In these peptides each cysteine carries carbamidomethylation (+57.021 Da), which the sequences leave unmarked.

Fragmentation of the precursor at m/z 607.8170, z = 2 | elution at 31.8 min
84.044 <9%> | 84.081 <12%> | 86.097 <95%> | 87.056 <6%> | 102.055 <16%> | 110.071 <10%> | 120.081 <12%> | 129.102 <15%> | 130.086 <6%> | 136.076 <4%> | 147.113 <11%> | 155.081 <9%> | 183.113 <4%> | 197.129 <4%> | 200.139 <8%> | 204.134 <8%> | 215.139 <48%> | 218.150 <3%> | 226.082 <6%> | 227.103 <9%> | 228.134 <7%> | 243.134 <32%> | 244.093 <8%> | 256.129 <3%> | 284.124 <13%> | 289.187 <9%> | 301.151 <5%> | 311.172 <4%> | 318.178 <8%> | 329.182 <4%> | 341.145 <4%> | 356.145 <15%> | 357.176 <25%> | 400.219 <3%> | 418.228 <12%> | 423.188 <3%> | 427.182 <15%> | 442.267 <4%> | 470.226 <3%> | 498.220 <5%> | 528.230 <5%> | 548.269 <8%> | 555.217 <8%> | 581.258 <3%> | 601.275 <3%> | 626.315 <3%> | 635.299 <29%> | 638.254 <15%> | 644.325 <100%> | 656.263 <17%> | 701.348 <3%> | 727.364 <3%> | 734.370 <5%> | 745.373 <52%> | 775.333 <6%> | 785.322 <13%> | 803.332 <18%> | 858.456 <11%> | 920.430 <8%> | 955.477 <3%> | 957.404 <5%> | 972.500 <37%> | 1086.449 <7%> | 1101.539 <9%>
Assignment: IENLTPEEAAK [near certain, 99%]
PTMs: none
Precursor mass error: +0.3 ppm
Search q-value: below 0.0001
From protein: Proline--tRNA ligase (A0A3Q0KMZ1)
Taxon: Schistosoma mansoni
Order taken from the database: P6-E7
Annotation: 84.044 = imm. E-H2O | 84.081 = imm. K-NH3 | 86.097 = imm. L/I | 87.056 = imm. N | 102.055 = imm. E | 129.102 = y1-H2O | 130.086 = y1-NH3 | 147.113 = y1 | 200.139 = y2-H2O | 215.139 = a2 | 218.150 = y2 | 226.082 = internal EN-H2O | 227.103 = internal PE | 228.134 = internal NL | 243.134 = b2 | 244.093 = internal EN | 289.187 = y3 | 329.182 = a3 | 356.145 = internal PEE | 357.176 = b3 | 400.219 = y4-H2O | 418.228 = y4 | 427.182 = internal PEEA | 498.220 = internal PEEAA | 626.315 = y6-H2O | 644.325 = y6 | 727.364 = y7-H2O | 745.373 = y7 | 858.456 = y8 | 955.477 = y9-NH3 | 972.500 = y9 | 1101.539 = y10

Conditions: Sampled organism(s): Schistosoma mansoni. The study maps the proteins of the esophagus and gut of adult Schistosoma mansoni to find vaccine candidates targeted by protective immunity. Dissected esophageal fragments and male heads were compared by shotgun proteomics with the posterior third of the male body, used as a reference proteome for relative quantification. Recorded for this sample: material: esophageal fragment; time: adult, 45 days after mouse infection. Peptides were generated by digestion with trypsin.